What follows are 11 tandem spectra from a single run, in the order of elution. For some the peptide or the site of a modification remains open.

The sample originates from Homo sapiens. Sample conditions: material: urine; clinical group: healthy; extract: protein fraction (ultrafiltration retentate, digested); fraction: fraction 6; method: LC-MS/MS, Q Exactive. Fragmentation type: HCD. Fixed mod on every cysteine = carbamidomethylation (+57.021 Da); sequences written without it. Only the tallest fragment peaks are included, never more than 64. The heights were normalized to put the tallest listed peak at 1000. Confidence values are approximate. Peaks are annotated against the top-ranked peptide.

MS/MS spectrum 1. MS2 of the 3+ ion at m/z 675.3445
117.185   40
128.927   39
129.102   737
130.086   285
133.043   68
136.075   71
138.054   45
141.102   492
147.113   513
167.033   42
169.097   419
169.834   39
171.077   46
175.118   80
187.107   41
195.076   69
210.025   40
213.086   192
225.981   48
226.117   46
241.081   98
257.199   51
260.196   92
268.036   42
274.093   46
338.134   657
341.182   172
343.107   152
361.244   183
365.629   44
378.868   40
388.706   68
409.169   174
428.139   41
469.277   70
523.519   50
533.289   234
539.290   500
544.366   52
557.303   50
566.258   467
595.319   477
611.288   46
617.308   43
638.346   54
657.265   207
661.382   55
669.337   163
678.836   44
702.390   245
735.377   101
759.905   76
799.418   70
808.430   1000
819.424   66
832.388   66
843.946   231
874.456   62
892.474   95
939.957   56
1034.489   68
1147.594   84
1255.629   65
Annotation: 147.113 y1 +K | 260.196 y2 +L | 361.244 y3 +T | 533.289 y5 +GD | 661.382 y6 +K | 388.706 y7^2 +D | 1034.489 y9 +EE | 1147.594 y10 +L | 638.346 y11^2 +K | 702.390 y12^2 +K | 759.905 y13^2 +D | 808.430 y14^2 +P | 843.946 y15^2 +A | 892.474 y16^2 +P | 595.319 y16^3 | 241.081 b2 +[Gln->pyro-Glu]-QE | 338.134 b3 +P | 409.169 b4 +A | 832.388 b15^2 | 129.102 y1-H2O | 130.086 y1-NH3 | 799.418 y14-H2O^2 | 213.086 a2 | 669.337 parent-H2O^3 | 141.102 int PA-CO | 169.097 int PA | 257.199 int KK | 341.182 int PDK | 469.277 int PDKK
Best hit: [Gln->pyro-Glu]-QEPAPDKKLEEDKGDTLK (99%)
Precursor mass error: +0.3 ppm
Cleavages seen: 14 of 17
Protein match: Polypeptide N-acetylgalactosaminyltransferase 18 (GALNT18, Q6P9A2)

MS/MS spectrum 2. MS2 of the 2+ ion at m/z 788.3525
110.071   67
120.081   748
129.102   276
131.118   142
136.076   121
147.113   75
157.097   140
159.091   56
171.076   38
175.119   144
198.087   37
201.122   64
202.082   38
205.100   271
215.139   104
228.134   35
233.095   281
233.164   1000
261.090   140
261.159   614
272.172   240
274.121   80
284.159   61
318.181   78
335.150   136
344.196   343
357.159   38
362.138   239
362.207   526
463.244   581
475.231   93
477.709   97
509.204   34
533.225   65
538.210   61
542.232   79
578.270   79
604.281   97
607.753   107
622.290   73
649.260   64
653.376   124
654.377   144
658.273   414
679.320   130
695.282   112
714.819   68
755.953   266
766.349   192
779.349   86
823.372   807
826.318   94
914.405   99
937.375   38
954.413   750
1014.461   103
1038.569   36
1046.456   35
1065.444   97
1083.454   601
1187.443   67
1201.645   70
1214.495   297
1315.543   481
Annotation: 147.113 y1 +K | 463.244 y3 +CR | 578.270 y4 +D | 679.320 y5 +T | 766.349 y6 +S | 823.372 y7 +G | 954.413 y8 +M | 477.709 y8^2 | 1083.454 y9 +E | 542.232 y9^2 | 1214.495 y10 +M | 607.753 y10^2 | 1315.543 y11 +T | 658.273 y11^2 | 714.819 y12^2 +L | 261.159 b2 +FL | 362.207 b3 +T | 622.290 b5 +ME | 129.102 y1-H2O | 1065.444 y9-H2O | 533.225 y9-H2O^2 | 344.196 b3-H2O | 604.281 b5-H2O | 233.164 a2 | 779.349 parent-H2O^2 | 205.100 int TM-CO | 215.139 int LT | 233.095 int TM | 261.090 int ME | 362.138 int TME | 120.081 immonium F
Best hit: FLTMEMGSTDCRK (99%)
Precursor mass error: +0.8 ppm
Cleavages seen: 11 of 12
Protein match: Cystatin-M (CST6, Q15828)

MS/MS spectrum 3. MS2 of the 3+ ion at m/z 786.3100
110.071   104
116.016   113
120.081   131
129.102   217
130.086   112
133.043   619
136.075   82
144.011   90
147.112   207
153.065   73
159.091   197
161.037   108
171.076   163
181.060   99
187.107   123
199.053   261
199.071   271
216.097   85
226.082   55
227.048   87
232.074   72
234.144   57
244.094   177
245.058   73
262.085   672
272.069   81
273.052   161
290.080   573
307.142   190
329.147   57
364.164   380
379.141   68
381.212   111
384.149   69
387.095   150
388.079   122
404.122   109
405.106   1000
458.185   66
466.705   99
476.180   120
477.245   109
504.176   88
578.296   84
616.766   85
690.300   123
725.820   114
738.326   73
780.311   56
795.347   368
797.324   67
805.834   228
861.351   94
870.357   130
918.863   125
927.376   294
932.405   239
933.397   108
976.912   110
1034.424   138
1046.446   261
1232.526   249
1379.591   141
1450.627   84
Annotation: 147.112 y1 +K | 307.142 y2 +C | 364.164 y3 +G | 477.245 y4 +L | 578.296 y5 +T | 738.326 y6 +C | 795.347 y7 +G | 932.405 y8 +H | 466.705 y8^2 | 1046.446 y9 +N | 1232.526 y10 +W | 616.766 y10^2 | 1379.591 y11 +F | 690.300 y11^2 | 1450.627 y12 +A | 725.820 y12^2 | 805.834 y13^2 +C | 870.357 y14^2 +E | 927.376 y15^2 +N | 976.912 y16^2 +V | 1034.424 y17^2 +D | 290.080 b2 +CE | 405.106 b3 +D | 504.176 b4 +V | 129.102 y1-H2O | 130.086 y1-NH3 | 797.324 y13-NH3^2 | 861.351 y14-H2O^2 | 918.863 y15-NH3^2 | 272.069 b2-H2O | 387.095 b3-H2O | 133.043 a1 | 262.085 a2 | 476.180 a4 | 780.311 parent-H2O^3 | 216.097 int NE-CO | 226.082 int NE-H2O | 232.074 int CA | 244.094 int NE | 329.147 int DVN | 379.141 int CAF | 404.122 int NEC | 458.185 int EDVN | 110.071 immonium H | 120.081 immonium F | 159.091 immonium W
Best hit: CEDVNECAFWNHGCTLGCK (99%)
Precursor mass error: -2.0 ppm
Cleavages seen: 17 of 18
Protein match: Pro-epidermal growth factor (EGF, P01133)

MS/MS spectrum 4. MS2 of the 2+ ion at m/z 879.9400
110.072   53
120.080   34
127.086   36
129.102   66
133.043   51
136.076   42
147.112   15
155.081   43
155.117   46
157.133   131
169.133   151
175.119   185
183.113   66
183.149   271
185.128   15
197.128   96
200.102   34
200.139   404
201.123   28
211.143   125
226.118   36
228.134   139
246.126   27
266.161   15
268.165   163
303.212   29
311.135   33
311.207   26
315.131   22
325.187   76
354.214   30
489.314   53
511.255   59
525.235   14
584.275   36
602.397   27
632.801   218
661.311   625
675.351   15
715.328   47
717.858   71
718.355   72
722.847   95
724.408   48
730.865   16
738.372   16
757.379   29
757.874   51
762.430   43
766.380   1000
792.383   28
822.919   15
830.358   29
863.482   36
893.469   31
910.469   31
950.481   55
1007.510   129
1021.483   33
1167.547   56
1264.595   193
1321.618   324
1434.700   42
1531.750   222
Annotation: 175.119 y1 +R | 303.212 y2 +K | 489.314 y4 +SV | 602.397 y5 +L | 762.430 y6 +C | 893.469 y7 +M | 1007.510 y9 +GG | 1167.547 y10 +C | 584.275 y10^2 | 1264.595 y11 +P | 632.801 y11^2 | 1321.618 y12 +G | 661.311 y12^2 | 1434.700 y13 +I | 717.858 y13^2 | 1531.750 y14 +P | 766.380 y14^2 | 822.919 y15^2 +I | 228.134 b2 +NI | 325.187 b3 +P | 757.379 y14-H2O^2 | 757.874 y14-NH3^2 | 200.139 a2 | 127.086 int GP-CO | 155.081 int GP | 183.113 int LS-H2O | 183.149 int IP-CO | 201.123 int LS | 211.143 int IP | 268.165 int PIG | 133.043 immonium C(cam) | 718.355 y13^2 iso1
Best hit: NIPIGPCGGMCLSVKR (90%)
Precursor mass error: -4.8 ppm
Cleavages seen: 13 of 15
Protein match: Frizzled-4 (FZD4, Q9ULV1)

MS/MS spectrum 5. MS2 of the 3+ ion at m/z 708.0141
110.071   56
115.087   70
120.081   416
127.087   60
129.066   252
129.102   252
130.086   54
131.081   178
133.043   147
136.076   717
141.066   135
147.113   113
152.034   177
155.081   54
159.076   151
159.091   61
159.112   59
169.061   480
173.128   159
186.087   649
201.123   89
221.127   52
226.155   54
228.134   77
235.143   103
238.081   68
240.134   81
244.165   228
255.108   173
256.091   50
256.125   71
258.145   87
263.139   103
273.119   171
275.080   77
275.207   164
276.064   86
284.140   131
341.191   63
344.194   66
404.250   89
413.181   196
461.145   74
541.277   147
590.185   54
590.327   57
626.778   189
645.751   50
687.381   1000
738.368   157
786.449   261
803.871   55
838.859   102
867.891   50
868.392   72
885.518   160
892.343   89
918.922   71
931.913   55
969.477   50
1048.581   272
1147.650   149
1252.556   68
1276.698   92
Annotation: 147.113 y1 +K | 275.207 y2 +K | 404.250 y3 +E | 590.327 y4 +W | 687.381 y5 +P | 344.194 y5^2 | 786.449 y6 +V | 885.518 y7 +V | 1048.581 y8 +Y | 1147.650 y9 +V | 1276.698 y10 +E | 186.087 b2 +GQ | 273.119 b3 +S | 129.102 y1-H2O | 130.086 y1-NH3 | 169.061 b2-NH3 | 255.108 b3-H2O | 256.091 b3-NH3 | 173.128 int SL-CO | 201.123 int SL | 235.143 int VY-CO | 240.134 int EK-H2O | 258.145 int EK | 263.139 int VY | 275.080 int CN | 276.064 int DC | 284.140 int PW | 413.181 int PWE | 461.145 int DCNA | 541.277 int PWEK | 133.043 immonium C(cam) | 136.076 immonium Y | 159.091 immonium W
Best hit: GQSLDCNAEVYVVPWEKK (99%)
Precursor mass error: +0.2 ppm
Cleavages seen: 12 of 17
Protein match: Kininogen-1 (KNG1, P01042)

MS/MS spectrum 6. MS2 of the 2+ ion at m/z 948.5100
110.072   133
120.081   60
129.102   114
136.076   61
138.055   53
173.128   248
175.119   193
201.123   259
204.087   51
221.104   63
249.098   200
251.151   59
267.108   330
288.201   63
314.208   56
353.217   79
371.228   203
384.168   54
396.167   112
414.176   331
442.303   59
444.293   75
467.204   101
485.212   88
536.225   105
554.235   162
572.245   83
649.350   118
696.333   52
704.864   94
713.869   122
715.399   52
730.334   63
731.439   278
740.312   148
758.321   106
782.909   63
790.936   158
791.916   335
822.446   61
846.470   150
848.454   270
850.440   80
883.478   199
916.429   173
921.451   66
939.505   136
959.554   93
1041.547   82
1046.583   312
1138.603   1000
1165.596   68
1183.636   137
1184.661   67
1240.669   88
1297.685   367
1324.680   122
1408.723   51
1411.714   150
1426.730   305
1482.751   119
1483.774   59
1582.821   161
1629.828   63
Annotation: 175.119 y1 +R | 288.201 y2 +L | 444.293 y4 +GV | 731.439 y7 +SSL | 846.470 y8 +D | 959.554 y9 +I | 1046.583 y10 +S | 1183.636 y11 +H | 1240.669 y12 +G | 1297.685 y13 +G | 649.350 y13^2 | 1426.730 y14 +E | 713.869 y14^2 | 1582.821 y16 +GV | 791.916 y16^2 | 848.454 y17^2 +I | 201.123 b2 +SL | 314.208 b3 +I | 371.228 b4 +G | 850.440 b9 | 1165.596 b12 +SID | 1408.723 y14-H2O | 704.864 y14-H2O^2 | 782.909 y16-H2O^2 | 353.217 b4-H2O | 173.128 a2 | 822.446 a9 | 939.505 parent-H2O^2 | 110.072 immonium H
Best hit: SLIGVEGGHSIDSSLGVLR (99%)
Precursor mass error: -3.1 ppm
Cleavages seen: 14 of 18
Protein match: Dipeptidase 1 (DPEP1, P16444)

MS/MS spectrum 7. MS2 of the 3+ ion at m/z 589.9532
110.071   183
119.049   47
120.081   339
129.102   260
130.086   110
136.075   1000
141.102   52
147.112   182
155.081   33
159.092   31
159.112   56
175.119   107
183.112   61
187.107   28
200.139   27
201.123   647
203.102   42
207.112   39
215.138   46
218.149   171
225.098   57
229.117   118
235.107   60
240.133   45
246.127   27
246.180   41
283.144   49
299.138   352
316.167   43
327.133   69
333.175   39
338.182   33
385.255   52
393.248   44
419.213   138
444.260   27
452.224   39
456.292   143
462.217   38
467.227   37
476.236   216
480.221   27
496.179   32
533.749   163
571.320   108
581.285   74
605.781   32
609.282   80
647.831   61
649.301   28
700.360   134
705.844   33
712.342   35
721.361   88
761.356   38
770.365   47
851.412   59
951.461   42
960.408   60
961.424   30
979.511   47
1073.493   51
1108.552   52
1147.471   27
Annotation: 147.112 y1 +K | 218.149 y2 +A | 333.175 y3 +D | 462.217 y4 +E | 609.282 y5 +F | 851.412 y7 +EI | 979.511 y8 +K | 1108.552 y9 +E | 647.831 y11^2 +SV | 721.361 y12^2 +F | 327.133 b2 +YY | 129.102 y1-H2O | 130.086 y1-NH3 | 200.139 y2-H2O | 201.123 y2-NH3 | 299.138 a2 | 159.112 int SV-CO | 187.107 int SV | 207.112 int FS-CO | 229.117 int VE | 235.107 int FS | 120.081 immonium F | 136.075 immonium Y
Best hit: YYFSVEKEIFEDAK (99%)
Precursor mass error: -1.4 ppm
Cleavages seen: 10 of 13
Protein match: Collectin-12 (COLEC12, Q5KU26)

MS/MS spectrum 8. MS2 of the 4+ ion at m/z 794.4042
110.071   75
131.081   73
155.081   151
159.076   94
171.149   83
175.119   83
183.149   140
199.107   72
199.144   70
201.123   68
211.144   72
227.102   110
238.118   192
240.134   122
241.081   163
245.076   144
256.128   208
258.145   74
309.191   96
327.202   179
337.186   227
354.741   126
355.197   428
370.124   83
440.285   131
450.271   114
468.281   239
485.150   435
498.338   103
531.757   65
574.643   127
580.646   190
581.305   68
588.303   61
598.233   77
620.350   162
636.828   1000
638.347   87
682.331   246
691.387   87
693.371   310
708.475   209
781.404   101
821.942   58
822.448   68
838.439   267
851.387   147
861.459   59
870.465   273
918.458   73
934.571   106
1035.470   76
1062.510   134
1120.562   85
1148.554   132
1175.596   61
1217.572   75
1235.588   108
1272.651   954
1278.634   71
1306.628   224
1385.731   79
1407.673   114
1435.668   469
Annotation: 175.119 y1 +R | 682.331 y5 | 781.404 y6 +V | 918.458 y7 +H | 1062.510 y9 +GS | 531.757 y9^2 | 1175.596 y10 +L | 588.303 y10^2 | 1272.651 y11 +P | 636.828 y11^2 | 1385.731 y12 +I | 693.371 y12^2 | 821.942 y15^2 +GTV | 870.465 y16^2 +P | 580.646 y16^3 | 241.081 b2 +[Gln->pyro-Glu]-QE | 370.124 b3 +E | 485.150 b4 +D | 598.233 b5 +L | 851.387 b7 +PR | 1035.470 b9 +PS | 1148.554 b10 +I | 1235.588 b11 +S | 1306.628 b12 +A | 1435.668 b13 +E | 861.459 y16-H2O^2 | 1217.572 b11-H2O | 1120.562 b22-NH3^2 | 1278.634 a12 | 1407.673 a13 | 131.081 int SA-CO | 155.081 int PG | 159.076 int SA | 183.149 int LP-CO | 199.107 int EP-CO | 201.123 int SI | 211.144 int LP | 227.102 int EP | 238.118 int PGT-H2O | 240.134 int GTV-H2O | 245.076 int ED | 256.128 int PGT | 258.145 int GTV | 355.197 int PGTV | 468.281 int PGTVI | 110.071 immonium H | 822.448 y15^2 iso1
Best hit: [Gln->pyro-Glu]-QEEDLPRPSISAEPGTVIPLGSHVTFVCR (99%)
Precursor mass error: +1.9 ppm
Cleavages seen: 19 of 28
Protein match: Leukocyte-associated immunoglobulin-like receptor 1 (LAIR1, Q6GTX8)

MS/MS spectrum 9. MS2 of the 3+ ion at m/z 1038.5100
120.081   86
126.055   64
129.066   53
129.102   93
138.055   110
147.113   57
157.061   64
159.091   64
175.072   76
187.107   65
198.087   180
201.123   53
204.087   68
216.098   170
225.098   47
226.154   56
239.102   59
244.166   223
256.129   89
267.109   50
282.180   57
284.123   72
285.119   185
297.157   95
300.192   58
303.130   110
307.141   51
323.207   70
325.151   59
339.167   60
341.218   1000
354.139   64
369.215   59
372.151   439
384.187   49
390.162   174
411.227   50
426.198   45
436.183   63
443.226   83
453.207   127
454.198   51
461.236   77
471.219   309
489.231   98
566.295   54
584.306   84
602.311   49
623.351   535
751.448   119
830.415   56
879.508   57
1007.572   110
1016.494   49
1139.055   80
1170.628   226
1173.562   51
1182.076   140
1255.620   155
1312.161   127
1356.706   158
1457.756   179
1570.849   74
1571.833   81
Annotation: 147.113 y1 +K | 244.166 y2 +P | 341.218 y3 +P | 623.351 y6 +PGQ | 751.448 y7 +K | 879.508 y8 +Q | 1007.572 y9 +Q | 1170.628 y10 +Y | 1356.706 y11 +W | 175.072 b2 +SS | 303.130 b3 +Q | 390.162 b4 +S | 489.231 b5 +V | 602.311 b6 +L | 129.102 y1-H2O | 226.154 y2-H2O | 323.207 y3-H2O | 157.061 b2-H2O | 285.119 b3-H2O | 372.151 b4-H2O | 471.219 b5-H2O | 584.306 b6-H2O | 461.236 a5 | 187.107 int SV | 198.087 int SQ-H2O | 216.098 int SQ | 282.180 int SVL-H2O | 300.192 int SVL | 159.091 immonium W
Best hit: SSQSVLYSSNNKN[Deamidated]YLAWYQQKPGQPPK (30%) or SSQSVLYSSNN[Deamidated]KNYLAWYQQKPGQPPK (30%) or SSQSVLYSSN[Deamidated]NKNYLAWYQQKPGQPPK (25%)
Protein match: Immunoglobulin kappa variable 4-1 (IGKV4-1, P06312)

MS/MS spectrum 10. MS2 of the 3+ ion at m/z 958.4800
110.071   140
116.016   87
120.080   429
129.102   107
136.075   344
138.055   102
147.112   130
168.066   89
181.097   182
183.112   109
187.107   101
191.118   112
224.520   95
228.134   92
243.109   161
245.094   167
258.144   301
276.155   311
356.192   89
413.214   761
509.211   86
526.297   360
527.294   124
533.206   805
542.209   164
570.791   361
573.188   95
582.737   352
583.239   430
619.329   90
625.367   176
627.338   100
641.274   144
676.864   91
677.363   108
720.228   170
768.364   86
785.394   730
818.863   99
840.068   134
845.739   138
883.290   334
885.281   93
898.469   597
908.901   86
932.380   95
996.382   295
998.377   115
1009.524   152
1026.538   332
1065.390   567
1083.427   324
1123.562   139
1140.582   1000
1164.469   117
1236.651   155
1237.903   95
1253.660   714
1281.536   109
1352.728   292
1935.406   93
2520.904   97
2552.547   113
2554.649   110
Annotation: 147.112 y1 +K | 276.155 y2 +E | 413.214 y3 +H | 526.297 y4 +L | 625.367 y5 +V | 785.394 y6 +C | 898.469 y7 +L | 1026.538 y8 +Q | 1140.582 y9 +N | 570.791 y9^2 | 1253.660 y10 +L | 627.338 y10^2 | 1352.728 y11 +V | 676.864 y11^2 | 840.068 y21^3 | 129.102 y1-H2O | 258.144 y2-H2O | 768.364 y6-NH3 | 1009.524 y8-NH3 | 1123.562 y9-NH3 | 1236.651 y10-NH3 | 183.112 b2-NH3 | 187.107 int SV | 228.134 int LN | 243.109 int NQ | 356.192 int LNQ | 110.071 immonium H | 136.075 immonium Y | 677.363 y11^2 iso1
Best hit: AKRMPCAEDYLSVVLNQLCVLHEK (90%)
Precursor mass error: -7.5 ppm
Cleavages seen: 12 of 23
Protein match: Albumin (ALB, P02768)

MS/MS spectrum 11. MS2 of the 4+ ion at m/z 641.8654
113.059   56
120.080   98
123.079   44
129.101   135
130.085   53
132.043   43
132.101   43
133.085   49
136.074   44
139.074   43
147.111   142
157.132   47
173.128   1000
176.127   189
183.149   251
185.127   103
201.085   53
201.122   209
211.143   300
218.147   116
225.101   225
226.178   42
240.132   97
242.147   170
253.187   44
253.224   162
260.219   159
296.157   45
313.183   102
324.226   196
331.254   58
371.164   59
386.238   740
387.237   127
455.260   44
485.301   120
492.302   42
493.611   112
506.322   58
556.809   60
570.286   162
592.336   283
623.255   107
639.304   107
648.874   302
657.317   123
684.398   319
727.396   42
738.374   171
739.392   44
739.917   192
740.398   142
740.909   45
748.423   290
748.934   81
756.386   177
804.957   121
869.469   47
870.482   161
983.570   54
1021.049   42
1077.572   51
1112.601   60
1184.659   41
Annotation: 147.111 y1 +K | 218.147 y2 +A | 386.238 y4 +PA | 485.301 y5 +V | 870.482 y8 +EQK | 983.570 y9 +L | 492.302 y9^2 | 556.809 y10^2 +E | 592.336 y11^2 +A | 648.874 y12^2 +L | 684.398 y13^2 +A | 748.423 y14^2 +Q | 804.957 y15^2 +I | 1021.049 y19^2 | 1077.572 y20^2 +L | 201.122 b2 +SL | 129.101 y1-H2O | 130.085 y1-NH3 | 739.917 y14-NH3^2 | 506.322 b5-H2O | 173.128 a2 | 157.132 int AL-CO | 183.149 int LP-CO | 185.127 int AL | 201.085 int AE | 211.143 int LP | 240.132 int PAA | 242.147 int IQ | 313.183 int IQA | 324.226 int LPL
Best hit: SLPLLMDSVIQALAELEQKVPAAK (99%)
Precursor mass error: +1.2 ppm
Cleavages seen: 15 of 23
Protein match: N-acetylmuramoyl-L-alanine amidase (PGLYRP2, Q96PD5)